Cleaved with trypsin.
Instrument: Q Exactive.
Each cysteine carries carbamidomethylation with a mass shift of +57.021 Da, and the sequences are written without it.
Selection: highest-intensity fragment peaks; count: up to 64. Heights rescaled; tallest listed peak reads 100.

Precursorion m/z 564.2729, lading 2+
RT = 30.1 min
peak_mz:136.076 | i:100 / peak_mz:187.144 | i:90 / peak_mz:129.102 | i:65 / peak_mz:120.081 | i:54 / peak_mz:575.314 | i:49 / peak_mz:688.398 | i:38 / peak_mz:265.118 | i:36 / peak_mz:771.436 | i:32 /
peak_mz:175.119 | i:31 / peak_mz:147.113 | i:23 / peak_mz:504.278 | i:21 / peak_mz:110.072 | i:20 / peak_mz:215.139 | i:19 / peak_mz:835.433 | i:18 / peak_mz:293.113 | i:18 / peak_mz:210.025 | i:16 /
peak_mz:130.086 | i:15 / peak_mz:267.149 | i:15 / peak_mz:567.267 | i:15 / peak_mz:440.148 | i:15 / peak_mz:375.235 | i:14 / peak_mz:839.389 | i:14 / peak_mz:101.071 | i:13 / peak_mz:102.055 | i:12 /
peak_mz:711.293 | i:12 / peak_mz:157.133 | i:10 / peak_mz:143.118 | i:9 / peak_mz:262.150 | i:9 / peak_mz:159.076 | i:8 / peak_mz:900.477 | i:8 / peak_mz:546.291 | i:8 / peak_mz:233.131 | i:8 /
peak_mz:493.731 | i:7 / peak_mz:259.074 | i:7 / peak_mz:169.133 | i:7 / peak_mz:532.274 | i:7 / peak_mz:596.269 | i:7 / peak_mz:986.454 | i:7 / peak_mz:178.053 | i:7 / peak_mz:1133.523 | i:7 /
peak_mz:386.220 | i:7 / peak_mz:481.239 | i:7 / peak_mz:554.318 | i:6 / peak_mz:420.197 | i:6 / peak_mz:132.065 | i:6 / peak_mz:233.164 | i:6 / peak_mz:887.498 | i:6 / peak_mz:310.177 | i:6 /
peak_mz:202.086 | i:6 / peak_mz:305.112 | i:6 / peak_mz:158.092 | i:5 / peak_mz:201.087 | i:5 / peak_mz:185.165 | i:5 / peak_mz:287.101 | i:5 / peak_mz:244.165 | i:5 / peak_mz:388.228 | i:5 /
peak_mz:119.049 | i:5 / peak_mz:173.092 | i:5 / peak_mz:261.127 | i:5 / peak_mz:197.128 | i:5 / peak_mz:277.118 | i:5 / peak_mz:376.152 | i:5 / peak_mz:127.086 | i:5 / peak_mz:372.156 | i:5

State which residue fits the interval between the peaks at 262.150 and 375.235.
gap=113.085; residue=leucine or isoleucine (L/I); residue mass=113.084

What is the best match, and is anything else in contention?
YEM[+15.9949]LAELSR
Probability correct: 0.99

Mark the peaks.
{"175.12": "y1", "262.15": "y2", "375.24": "y3", "504.28": "y4", "575.31": "y5", "688.40": "y6", "835.43": "y7", "293.11": "b2", "440.15": "b3", "158.09": "y1-NH3", "771.44": "y7-CH4SO", "900.48": "y8-CH4SO", "376.15": "b3-CH4SO", "265.12": "a2", "532.27": "precursor-CH4SO^2+", "102.06": "Imm-E", "136.08": "Imm-Y"}

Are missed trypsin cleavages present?
None.

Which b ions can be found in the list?
b2 and b3.

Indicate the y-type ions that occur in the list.
y1, y2, y3, y4, y5, y6 and y7.